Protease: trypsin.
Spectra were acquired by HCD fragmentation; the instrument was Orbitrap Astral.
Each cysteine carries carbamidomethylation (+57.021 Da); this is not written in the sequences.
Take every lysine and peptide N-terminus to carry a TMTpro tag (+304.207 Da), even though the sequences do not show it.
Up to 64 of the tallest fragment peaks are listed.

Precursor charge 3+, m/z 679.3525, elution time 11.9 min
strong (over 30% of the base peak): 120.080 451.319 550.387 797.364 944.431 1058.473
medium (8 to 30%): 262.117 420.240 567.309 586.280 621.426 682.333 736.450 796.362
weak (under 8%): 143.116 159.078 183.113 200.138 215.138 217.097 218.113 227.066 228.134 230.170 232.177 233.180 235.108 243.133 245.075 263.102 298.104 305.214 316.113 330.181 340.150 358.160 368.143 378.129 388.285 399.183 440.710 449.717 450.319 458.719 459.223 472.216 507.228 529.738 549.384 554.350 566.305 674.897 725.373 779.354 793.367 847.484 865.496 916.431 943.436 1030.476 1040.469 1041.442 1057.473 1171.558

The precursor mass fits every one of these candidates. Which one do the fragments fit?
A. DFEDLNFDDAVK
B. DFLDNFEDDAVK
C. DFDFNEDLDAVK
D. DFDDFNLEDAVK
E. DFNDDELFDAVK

Option: D; peptide: DFDDFNLEDAVK.

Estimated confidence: 99%
Annotated peaks: 120.080: immonium F | 200.138: NL-CO internal | 215.138: LE-CO internal | 227.066: ED-H2O internal | 228.134: NL internal | 235.108: FD-CO internal | 243.133: LE internal | 245.075: ED internal | 262.117: FN internal | 263.102: FD internal | 298.104: EDA-H2O internal | 305.214: whole tag | 316.113: EDA internal | 340.150: LED-H2O internal | 358.160: LED internal | 378.129: FDD internal | 420.240: b1 | 451.319: y1 | 550.387: y2 | 567.309: b2 | 621.426: y3 | 682.333: b3 | 736.450: y4 | 779.354: b4-H2O | 797.364: b4 | 847.484: y5-H2O | 865.496: y5 | 916.431: a5 | 944.431: b5 | 1030.476: a6 | 1040.469: b6-H2O | 1041.442: b6-NH3 | 1058.473: b6 | 1171.558: b7